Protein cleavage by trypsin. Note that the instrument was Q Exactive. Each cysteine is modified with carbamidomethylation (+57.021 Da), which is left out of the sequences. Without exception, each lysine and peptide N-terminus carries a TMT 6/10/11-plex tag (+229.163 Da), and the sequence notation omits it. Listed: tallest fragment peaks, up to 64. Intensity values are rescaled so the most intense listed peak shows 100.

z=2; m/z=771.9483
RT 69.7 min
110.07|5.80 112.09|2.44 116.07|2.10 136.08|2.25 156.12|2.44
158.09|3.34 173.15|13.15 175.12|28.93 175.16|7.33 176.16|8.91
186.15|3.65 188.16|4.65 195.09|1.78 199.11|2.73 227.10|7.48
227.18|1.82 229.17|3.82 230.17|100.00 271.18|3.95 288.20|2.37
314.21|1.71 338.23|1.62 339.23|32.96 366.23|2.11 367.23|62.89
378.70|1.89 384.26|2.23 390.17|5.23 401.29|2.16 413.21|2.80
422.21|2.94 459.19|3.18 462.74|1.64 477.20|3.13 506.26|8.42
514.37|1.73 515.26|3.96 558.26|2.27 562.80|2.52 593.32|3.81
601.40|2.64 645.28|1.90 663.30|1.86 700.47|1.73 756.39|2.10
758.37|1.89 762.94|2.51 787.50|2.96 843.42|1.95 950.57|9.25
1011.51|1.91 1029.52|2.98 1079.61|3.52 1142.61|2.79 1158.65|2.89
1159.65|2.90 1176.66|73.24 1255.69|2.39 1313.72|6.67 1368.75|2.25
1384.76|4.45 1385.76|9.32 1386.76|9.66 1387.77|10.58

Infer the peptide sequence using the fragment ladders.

The precursor sits at m/z 771.9483 with charge 2+, so the neutral mass is 1541.882 Da.

y ladder, read from the C-terminal end, beginning with water plus a proton (19.018):
y1 175.12: +156.10 = R
y2 288.20: +113.08 = L/I
y3 401.29: +113.09 = L/I
y4 514.37: +113.08 = L/I
y5 601.40: +87.03 = S
y6 700.47: +99.07 = V
y7 787.50: +87.03 = S
y8 950.57: +163.07 = Y
y9 1079.61: +129.04 = E
y10 1176.66: +97.05 = P
The whole peptide (MH+) lies 366.23 above the last y ion, matching H with the terminal +229.16

Beginning at a proton (1.007), read the b ions from the N-terminus:
b1 367.23: +366.22 = H with the terminal +229.16
b3 593.32: +226.09 = a gap that may be E + P (this step gives no order)
b4 756.39: +163.07 = Y
b5 843.42: +87.03 = S
b7 1029.52: +186.10 = a gap that may be S + V (this step gives no order)
b8 1142.61: +113.09 = L/I
b9 1255.69: +113.08 = L/I
Delta (MH+ - H2O - last b): 269.19 = a gap that may be L/I + R (this step gives no order)

Peptide: HPEYSVSLLLR | calculated mass: 1541.877 Da. These steps cannot tell L from I.

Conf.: 0.99
Assigned peaks: Imm-H 110.07, Imm-R-17 112.09, Imm-Y 136.08, y1-17 158.09, y1 175.12, int. PE-28 199.11, int. PE 227.10, int. LL 227.18, cleaved tag 230.17, y2-17 271.18, y2 288.20, int. SLL 314.21, a1 339.23, b1 367.23, y3-17 384.26, int. PEY 390.17, y3 401.29, b5-18^2+ 413.21, b5^2+ 422.21, b6-18^2+ 462.74, int. PEYS 477.20, b7-18^2+ 506.26, y4 514.37, b7^2+ 515.26, b8-18^2+ 562.80, b3 593.32, y5 601.40, int. PEYSVS 663.30, y6 700.47, b4 756.39, parent-18^2+ 762.94, y7 787.50, b5 843.42, y8 950.57, b7-18 1011.51, b7 1029.52, y9 1079.61, b8 1142.61, y10-18 1158.65, y10-17 1159.65, y10 1176.66, b9 1255.69